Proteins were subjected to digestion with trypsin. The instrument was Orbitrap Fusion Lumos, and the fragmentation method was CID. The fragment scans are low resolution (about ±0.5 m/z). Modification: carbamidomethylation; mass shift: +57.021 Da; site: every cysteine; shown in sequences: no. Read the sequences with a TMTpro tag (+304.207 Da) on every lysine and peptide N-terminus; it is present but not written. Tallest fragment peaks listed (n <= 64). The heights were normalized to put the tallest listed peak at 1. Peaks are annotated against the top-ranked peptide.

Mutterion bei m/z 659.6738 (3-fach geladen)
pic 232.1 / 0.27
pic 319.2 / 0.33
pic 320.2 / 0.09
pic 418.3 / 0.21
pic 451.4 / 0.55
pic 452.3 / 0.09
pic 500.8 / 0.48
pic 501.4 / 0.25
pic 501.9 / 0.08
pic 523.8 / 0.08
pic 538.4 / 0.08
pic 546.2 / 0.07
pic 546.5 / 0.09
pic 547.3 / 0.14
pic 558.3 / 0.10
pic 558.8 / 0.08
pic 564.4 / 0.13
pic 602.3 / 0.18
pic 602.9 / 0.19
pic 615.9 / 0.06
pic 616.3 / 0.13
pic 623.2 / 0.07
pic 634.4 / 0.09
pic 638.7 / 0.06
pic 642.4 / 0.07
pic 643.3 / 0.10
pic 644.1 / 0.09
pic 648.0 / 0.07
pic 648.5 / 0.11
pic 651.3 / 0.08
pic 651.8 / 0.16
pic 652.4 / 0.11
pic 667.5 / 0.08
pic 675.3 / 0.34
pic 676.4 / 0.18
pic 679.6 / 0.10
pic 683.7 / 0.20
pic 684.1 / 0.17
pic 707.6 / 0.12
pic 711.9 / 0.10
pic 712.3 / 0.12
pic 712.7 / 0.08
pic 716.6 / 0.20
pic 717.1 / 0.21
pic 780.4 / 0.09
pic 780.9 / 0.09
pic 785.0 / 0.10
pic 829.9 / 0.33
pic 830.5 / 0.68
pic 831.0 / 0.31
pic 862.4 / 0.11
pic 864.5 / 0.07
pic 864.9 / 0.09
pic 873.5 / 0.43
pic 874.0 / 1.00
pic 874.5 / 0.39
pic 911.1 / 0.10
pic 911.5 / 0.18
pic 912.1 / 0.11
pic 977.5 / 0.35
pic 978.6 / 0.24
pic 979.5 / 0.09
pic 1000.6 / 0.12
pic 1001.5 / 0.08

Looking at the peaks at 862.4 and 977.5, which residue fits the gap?
The interval measures 115.1 and matches aspartate (D), residue mass 115.0.

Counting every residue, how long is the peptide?
Residue count: 15.

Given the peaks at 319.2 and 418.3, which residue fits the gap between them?
The gap comes to 99.1. The residue that fits is valine (V), residue mass 99.1.

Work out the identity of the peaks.
- y2, 232.1
- y3, 319.2
- y4, 418.3
- y6, 675.3
- y9, 1000.6
- y9++, 500.8
- y10++, 558.3
- y11++, 615.9
- b2, 547.3
- b3, 634.4
- b5, 862.4
- b6, 977.5
- b8++, 602.3
- b9++, 651.8
- b10++, 716.6
- b11++, 780.9
- b12++, 829.9
- b13++, 873.5
- b13-H2O++, 864.5
- y6 isotope, 676.4
- b6 isotope, 978.6
- y9 isotope, 1001.5

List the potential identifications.
1. ELSLDDPEVEQVSGR: secure

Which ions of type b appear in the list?
b2, b3, b5, b6, b8, b9, b10, b11, b12 and b13.

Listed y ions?
y2, y3, y4, y6, y9, y10 and y11.

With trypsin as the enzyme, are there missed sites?
None present.